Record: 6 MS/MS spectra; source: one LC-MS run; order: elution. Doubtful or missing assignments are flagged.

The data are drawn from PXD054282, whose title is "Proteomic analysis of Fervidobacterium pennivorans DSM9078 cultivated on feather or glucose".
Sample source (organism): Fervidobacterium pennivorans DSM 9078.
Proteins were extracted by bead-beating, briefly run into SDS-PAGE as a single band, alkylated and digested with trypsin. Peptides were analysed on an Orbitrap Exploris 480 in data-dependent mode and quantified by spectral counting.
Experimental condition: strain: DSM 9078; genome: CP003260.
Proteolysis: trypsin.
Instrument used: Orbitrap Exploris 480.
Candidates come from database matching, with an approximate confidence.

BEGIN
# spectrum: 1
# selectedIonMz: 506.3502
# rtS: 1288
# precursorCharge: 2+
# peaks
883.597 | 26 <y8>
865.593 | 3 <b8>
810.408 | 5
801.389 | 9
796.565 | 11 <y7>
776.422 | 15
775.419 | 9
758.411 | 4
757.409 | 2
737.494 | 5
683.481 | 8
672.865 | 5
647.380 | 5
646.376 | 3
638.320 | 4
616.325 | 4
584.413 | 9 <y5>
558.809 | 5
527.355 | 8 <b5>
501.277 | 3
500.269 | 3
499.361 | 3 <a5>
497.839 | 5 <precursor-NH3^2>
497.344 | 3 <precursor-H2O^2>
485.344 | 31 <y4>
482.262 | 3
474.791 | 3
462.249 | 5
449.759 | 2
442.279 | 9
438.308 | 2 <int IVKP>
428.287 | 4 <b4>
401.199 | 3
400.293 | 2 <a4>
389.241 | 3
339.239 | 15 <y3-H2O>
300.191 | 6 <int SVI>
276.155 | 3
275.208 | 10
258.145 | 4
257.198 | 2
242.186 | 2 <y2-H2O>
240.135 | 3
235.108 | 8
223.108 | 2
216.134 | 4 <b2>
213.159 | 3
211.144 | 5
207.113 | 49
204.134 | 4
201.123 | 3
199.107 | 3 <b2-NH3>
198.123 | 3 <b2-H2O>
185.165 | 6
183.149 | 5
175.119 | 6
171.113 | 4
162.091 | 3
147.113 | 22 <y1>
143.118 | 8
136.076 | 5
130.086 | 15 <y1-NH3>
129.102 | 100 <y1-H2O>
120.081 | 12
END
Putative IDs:
#1 KSVIVKPLK | 98%
Source protein: Chemotaxis protein CheA (Ferpe_0477, H9UAS3)
Position in protein: 261-269
Protein's organism: Fervidobacterium pennivorans
Observed mass: 1010.686 Da
Termini: one end was not made by the enzyme

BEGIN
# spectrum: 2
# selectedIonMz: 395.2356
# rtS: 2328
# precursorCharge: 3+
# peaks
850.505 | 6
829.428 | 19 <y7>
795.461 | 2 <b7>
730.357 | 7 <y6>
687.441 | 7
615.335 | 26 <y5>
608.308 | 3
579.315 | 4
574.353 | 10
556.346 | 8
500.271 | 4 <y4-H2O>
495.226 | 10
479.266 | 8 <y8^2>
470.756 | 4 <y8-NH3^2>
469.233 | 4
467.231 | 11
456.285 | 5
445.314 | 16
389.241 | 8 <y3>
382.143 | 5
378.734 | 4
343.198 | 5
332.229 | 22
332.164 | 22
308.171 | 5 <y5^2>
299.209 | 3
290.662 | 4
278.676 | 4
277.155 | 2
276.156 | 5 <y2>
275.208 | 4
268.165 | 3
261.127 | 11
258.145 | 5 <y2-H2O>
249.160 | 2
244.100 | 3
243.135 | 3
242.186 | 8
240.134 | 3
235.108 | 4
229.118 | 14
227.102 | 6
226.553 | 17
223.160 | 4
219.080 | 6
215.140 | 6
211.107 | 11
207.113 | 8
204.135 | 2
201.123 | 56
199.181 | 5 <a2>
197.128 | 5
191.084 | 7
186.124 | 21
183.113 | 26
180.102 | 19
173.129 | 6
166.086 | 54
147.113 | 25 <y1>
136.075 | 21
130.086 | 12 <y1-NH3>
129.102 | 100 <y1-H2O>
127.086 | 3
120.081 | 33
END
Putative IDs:
#1 ILKVDPELEK | 99%
Source protein: methylmalonyl-CoA mutase (Ferpe_2025, H9UEX9)
Position in protein: 476-485
Protein's organism: Fervidobacterium pennivorans
Observed mass: 1182.685 Da
Termini: one end was not made by the enzyme

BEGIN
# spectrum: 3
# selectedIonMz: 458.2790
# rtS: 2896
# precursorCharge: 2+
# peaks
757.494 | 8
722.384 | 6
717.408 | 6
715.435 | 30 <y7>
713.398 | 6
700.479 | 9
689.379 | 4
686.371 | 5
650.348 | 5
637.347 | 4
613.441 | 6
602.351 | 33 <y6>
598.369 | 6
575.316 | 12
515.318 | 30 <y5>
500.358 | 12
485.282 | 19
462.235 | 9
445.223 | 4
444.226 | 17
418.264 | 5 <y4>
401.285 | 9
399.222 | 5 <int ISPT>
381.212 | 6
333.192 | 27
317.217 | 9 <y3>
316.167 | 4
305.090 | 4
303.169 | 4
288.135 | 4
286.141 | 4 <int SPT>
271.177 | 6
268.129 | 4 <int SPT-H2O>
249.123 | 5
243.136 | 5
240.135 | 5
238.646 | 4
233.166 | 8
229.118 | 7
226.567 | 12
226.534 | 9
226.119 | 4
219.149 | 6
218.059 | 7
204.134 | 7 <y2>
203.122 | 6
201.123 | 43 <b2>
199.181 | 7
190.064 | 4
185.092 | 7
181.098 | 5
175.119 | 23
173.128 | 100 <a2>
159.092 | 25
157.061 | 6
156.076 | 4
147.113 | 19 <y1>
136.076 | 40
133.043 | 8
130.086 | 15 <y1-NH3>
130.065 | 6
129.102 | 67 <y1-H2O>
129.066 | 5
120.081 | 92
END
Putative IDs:
#1 SLISPTLGK | 99%
Source protein: Protein translocase subunit SecD (secD, H9UE72)
Position in protein: 297-305
Protein's organism: Fervidobacterium pennivorans
Observed mass: 914.543 Da
Termini: one end was not made by the enzyme

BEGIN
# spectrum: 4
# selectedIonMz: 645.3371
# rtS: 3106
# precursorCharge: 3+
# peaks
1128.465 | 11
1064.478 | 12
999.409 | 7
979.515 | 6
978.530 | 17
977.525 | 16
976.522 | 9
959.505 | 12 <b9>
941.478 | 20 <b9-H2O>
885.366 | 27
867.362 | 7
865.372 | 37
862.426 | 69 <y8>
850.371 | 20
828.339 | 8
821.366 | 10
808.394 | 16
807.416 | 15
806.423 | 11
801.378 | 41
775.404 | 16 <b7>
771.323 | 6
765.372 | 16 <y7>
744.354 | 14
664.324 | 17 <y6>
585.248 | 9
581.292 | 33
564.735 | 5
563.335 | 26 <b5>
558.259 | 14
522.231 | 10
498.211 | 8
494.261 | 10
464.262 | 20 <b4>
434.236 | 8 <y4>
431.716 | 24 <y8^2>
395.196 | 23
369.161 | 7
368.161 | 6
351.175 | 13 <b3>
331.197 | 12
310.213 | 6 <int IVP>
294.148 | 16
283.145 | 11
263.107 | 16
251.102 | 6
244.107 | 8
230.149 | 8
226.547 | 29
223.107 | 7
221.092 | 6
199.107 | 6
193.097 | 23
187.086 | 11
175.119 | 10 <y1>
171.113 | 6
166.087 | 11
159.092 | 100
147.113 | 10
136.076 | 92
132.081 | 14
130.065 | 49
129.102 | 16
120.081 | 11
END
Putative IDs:
#1 NVHIVPDPSIPTTETGTR | 99%
Source protein: Nucleic-acid-binding protein (Contains the HHH domain) (Ferpe_0325, H9UAC3)
Position in protein: 91-108
Protein's organism: Fervidobacterium pennivorans
Observed mass: 1932.989 Da
Termini: one end was not made by the enzyme

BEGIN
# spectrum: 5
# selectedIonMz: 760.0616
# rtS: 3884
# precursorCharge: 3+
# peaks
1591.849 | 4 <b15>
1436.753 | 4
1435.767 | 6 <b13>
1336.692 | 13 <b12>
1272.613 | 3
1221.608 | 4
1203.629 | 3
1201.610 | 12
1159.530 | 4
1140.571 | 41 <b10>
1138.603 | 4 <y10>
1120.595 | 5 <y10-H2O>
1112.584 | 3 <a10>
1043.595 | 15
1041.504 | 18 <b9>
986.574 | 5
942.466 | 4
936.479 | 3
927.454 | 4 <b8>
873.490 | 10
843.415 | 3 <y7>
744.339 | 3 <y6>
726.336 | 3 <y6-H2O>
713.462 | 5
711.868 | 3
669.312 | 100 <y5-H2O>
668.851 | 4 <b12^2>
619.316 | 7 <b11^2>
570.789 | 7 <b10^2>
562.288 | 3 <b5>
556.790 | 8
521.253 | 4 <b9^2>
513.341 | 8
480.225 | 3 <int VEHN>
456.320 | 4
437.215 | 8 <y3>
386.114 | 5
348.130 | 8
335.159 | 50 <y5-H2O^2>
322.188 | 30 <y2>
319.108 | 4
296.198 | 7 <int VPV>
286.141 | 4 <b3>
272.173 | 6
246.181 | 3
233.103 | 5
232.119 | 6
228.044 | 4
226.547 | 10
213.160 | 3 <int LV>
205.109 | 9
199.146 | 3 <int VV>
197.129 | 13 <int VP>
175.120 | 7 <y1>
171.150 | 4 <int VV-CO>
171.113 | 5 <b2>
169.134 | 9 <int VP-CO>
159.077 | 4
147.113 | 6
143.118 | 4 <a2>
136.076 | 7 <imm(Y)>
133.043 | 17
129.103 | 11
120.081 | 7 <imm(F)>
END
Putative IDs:
#1 VADYLVEHNVPVVVGPH[Oxidation]DFR | 50%
#2 VADYLVEHNVPVVVGP[Oxidation]HDFR | 20%
#3 something else | 30%
Observed mass: 2277.163 Da

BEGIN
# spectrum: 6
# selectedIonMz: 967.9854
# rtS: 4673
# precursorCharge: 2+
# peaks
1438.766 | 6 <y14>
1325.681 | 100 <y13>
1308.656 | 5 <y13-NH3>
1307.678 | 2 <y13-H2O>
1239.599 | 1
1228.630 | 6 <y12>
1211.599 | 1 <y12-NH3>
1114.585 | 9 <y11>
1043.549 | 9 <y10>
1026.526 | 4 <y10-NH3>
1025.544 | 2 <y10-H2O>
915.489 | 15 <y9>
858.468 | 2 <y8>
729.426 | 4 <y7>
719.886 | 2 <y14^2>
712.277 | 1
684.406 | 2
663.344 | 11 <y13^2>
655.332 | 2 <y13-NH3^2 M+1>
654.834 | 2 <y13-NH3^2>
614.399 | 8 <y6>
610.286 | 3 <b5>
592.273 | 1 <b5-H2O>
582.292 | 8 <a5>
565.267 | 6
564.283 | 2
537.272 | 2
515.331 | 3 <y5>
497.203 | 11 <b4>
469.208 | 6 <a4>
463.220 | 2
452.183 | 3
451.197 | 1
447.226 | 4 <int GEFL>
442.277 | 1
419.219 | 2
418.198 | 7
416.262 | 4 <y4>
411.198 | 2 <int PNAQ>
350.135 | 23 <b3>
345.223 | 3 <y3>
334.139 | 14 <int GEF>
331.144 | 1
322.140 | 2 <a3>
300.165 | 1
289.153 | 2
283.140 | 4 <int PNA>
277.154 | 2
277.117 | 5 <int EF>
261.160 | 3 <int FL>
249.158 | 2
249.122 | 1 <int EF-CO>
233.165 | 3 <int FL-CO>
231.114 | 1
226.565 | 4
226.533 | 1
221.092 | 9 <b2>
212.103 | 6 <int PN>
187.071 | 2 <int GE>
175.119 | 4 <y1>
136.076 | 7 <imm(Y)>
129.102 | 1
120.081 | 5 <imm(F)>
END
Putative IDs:
#1 YGEFLPNAQGEDVVAGIR | 99%
Source protein: Pyruvate, phosphate dikinase (Ferpe_0884, H9UBV4)
Position in protein: 274-291
Protein's organism: Fervidobacterium pennivorans
Observed mass: 1933.956 Da
Termini: one end was not made by the enzyme